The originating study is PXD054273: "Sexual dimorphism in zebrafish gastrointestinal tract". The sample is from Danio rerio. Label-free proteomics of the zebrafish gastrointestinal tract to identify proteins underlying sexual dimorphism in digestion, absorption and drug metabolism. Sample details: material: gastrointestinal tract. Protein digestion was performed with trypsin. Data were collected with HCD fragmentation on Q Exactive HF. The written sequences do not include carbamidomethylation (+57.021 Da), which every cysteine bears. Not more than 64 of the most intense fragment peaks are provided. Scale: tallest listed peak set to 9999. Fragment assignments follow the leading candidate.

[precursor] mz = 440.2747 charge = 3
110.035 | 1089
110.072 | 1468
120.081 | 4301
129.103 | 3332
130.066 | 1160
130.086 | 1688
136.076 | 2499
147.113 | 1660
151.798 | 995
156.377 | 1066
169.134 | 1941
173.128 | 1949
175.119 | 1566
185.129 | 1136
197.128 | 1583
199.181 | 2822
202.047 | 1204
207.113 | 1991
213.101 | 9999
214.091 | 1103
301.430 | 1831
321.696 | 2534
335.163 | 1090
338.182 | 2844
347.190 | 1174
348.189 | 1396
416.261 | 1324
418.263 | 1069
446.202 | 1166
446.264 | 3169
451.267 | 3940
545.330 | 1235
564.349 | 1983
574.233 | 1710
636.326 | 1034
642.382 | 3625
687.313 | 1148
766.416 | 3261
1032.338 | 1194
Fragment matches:
* 110.072 = imm(H)
* 129.103 = y1-18
* 130.066 = y2-17^2
* 130.086 = y1-17
* 147.113 = y1
* 173.128 = a2
* 321.696 = y6^2
* 338.182 = b3
* 347.190 = y3
* 446.264 = y4
* 451.267 = b4
* 545.330 = y5
* 564.349 = b5
* 642.382 = y6
Assignment: ISHLILPVVAEK, 0.99
Intensity explained: 39%; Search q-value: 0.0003; Observed mass: 1317.802 Da; Order not shown by the fragments: I1-H3, A10-E11